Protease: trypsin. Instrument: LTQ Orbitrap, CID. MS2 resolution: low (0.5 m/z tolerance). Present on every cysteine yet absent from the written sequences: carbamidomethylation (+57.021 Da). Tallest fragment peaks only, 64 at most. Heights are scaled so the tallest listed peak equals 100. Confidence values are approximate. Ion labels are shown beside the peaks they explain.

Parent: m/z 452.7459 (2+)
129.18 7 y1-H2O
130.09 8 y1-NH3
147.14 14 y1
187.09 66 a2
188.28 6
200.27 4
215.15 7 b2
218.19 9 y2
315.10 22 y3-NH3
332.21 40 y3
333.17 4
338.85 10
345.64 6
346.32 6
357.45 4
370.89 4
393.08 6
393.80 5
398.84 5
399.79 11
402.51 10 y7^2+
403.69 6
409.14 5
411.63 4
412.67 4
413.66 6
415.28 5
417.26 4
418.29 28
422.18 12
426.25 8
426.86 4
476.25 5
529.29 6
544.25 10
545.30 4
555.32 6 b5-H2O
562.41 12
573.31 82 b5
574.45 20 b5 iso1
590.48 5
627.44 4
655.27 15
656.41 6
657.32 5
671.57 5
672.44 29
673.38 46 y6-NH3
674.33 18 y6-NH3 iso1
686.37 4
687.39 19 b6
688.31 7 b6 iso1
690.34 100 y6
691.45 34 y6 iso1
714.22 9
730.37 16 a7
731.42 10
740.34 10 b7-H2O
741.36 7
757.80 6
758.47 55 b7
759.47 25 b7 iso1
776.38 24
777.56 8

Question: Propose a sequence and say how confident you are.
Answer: TISRDNAK
ID confidence: 98%